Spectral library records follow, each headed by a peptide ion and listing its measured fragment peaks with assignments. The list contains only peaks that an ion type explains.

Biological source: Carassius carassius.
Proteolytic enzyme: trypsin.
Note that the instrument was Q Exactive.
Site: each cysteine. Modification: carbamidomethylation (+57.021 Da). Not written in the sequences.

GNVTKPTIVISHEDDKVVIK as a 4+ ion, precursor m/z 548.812
155.045 | 4 b2-NH3
172.072 | 16 b2
185.164 | 2 IV-CO internal
199.109 | 2 PT internal
213.160 | 2 IV internal
225.098 | 7 SH internal
230.149 | 7 TK internal
242.184 | 2 y2-H2O
260.197 | 4 y2
294.181 | 2 PTI-H2O internal
312.192 | 3 PTI internal
343.197 | 3 DKV internal
351.231 | 3 y6++
355.159 | 4 b4-NH3
359.264 | 3 y3
458.332 | 3 y4
794.445 | 5 b8-NH3
816.477 | 4 y7
837.979 | 3 y15-H2O++
945.523 | 6 y8
1082.583 | 22 y9
1169.615 | 31 y10
1282.695 | 39 y11
1381.759 | 42 y12
1692.951 | 100 y15
How sure: confident

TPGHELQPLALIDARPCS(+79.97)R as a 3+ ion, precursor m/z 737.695
393.189 | 13 b4
705.037 | 29 prec-H3PO4+++
728.364 | 80 y6-H3PO4
739.898 | 16 y13-H3PO4++
763.373 | 18 b7
806.934 | 6 b15++
1350.731 | 100 y12-H3PO4
1591.861 | 82 y14-H3PO4
1720.917 | 82 y15-H3PO4
1857.972 | 71 y16-H3PO4
1914.990 | 60 y17-H3PO4
2012.048 | 71 y18-H3PO4
How sure: confident